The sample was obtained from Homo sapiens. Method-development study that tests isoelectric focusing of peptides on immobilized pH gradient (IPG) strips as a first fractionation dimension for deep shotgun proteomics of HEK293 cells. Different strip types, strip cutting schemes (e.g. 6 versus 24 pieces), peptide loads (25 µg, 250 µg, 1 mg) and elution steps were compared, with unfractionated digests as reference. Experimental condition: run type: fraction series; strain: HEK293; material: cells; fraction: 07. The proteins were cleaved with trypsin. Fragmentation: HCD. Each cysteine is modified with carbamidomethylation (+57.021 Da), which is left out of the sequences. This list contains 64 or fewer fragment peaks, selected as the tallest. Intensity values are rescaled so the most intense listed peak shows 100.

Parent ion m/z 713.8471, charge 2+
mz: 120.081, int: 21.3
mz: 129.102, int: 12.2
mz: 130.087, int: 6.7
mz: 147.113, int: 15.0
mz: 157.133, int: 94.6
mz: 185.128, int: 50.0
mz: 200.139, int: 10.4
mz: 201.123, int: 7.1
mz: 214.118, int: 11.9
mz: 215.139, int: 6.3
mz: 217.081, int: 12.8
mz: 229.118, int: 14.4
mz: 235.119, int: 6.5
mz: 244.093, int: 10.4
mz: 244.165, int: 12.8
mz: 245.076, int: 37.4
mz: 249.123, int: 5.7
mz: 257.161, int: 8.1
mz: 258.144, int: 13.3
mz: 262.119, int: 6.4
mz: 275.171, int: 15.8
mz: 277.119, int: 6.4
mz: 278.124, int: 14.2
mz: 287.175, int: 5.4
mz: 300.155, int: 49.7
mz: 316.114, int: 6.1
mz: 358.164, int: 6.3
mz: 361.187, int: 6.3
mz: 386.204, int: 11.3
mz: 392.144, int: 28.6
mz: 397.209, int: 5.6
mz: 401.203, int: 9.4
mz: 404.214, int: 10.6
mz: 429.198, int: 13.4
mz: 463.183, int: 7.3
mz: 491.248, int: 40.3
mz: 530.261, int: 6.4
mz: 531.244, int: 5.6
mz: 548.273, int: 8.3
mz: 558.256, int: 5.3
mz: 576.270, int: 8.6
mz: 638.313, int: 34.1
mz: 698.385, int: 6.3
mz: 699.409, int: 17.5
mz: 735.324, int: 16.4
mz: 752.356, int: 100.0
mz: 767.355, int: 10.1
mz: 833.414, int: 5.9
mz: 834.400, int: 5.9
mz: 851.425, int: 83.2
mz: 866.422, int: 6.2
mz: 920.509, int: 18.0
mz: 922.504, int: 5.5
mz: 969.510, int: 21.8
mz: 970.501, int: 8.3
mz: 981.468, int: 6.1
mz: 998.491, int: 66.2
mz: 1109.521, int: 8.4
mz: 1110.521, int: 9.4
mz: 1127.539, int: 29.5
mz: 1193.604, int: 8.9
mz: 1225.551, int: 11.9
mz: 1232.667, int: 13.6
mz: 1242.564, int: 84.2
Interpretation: ALDQ[Deamidated]FVNFSEQK
Confidence: 0.99
Precursor error: +1.4 ppm | Matched intensity: 81% | Bonds covered: 10 of 11 | Source protein: Structural maintenance of chromosomes protein 3 (SMC3, Q9UQE7) | Position in protein: 986-997 | Protein's organism: Homo sapiens | Neutral mass: 1425.680 Da
Labelled peaks:
mz: 120.081, int: 21.3, ion: F immonium
mz: 129.102, int: 12.2, ion: y1-18
mz: 130.087, int: 6.7, ion: y1-17
mz: 147.113, int: 15.0, ion: y1
mz: 157.133, int: 94.6, ion: a2
mz: 185.128, int: 50.0, ion: b2
mz: 200.139, int: 10.4, ion: unknown
mz: 201.123, int: 7.1, ion: int. LD-28
mz: 214.118, int: 11.9, ion: int. VN
mz: 215.139, int: 6.3, ion: unknown
mz: 217.081, int: 12.8, ion: int. SE
mz: 229.118, int: 14.4, ion: int. LD
mz: 235.119, int: 6.5, ion: unknown
mz: 244.093, int: 10.4, ion: unknown
mz: 244.165, int: 12.8, ion: unknown
mz: 245.076, int: 37.4, ion: int. DQ[Deamidated]
mz: 249.123, int: 5.7, ion: int. Q[Deamidated]F-28
mz: 257.161, int: 8.1, ion: y2-18
mz: 258.144, int: 13.3, ion: y2-17
mz: 262.119, int: 6.4, ion: int. NF
mz: 275.171, int: 15.8, ion: y2
mz: 277.119, int: 6.4, ion: int. Q[Deamidated]F
mz: 278.124, int: 14.2, ion: unknown
mz: 287.175, int: 5.4, ion: unknown
mz: 300.155, int: 49.7, ion: b3
mz: 316.114, int: 6.1, ion: unknown
mz: 358.164, int: 6.3, ion: unknown
mz: 361.187, int: 6.3, ion: int. FVN
mz: 386.204, int: 11.3, ion: y3-18
mz: 392.144, int: 28.6, ion: int. DQ[Deamidated]F
mz: 397.209, int: 5.6, ion: unknown
mz: 401.203, int: 9.4, ion: a4
mz: 404.214, int: 10.6, ion: y3
mz: 429.198, int: 13.4, ion: b4
mz: 463.183, int: 7.3, ion: unknown
mz: 491.248, int: 40.3, ion: y4
mz: 530.261, int: 6.4, ion: unknown
mz: 531.244, int: 5.6, ion: unknown
mz: 548.273, int: 8.3, ion: a5
mz: 558.256, int: 5.3, ion: b5-18
mz: 576.270, int: 8.6, ion: b5
mz: 638.313, int: 34.1, ion: y5
mz: 698.385, int: 6.3, ion: unknown
mz: 699.409, int: 17.5, ion: unknown
mz: 735.324, int: 16.4, ion: y6-17
mz: 752.356, int: 100.0, ion: y6
mz: 767.355, int: 10.1, ion: unknown
mz: 833.414, int: 5.9, ion: y7-18
mz: 834.400, int: 5.9, ion: y7-17
mz: 851.425, int: 83.2, ion: y7
mz: 866.422, int: 6.2, ion: unknown
mz: 920.509, int: 18.0, ion: unknown
mz: 922.504, int: 5.5, ion: unknown
mz: 969.510, int: 21.8, ion: unknown
mz: 970.501, int: 8.3, ion: unknown
mz: 981.468, int: 6.1, ion: y8-17
mz: 998.491, int: 66.2, ion: y8
mz: 1109.521, int: 8.4, ion: y9-18
mz: 1110.521, int: 9.4, ion: y9-18 isotope
mz: 1127.539, int: 29.5, ion: y9
mz: 1193.604, int: 8.9, ion: unknown
mz: 1225.551, int: 11.9, ion: unknown
mz: 1232.667, int: 13.6, ion: unknown
mz: 1242.564, int: 84.2, ion: y10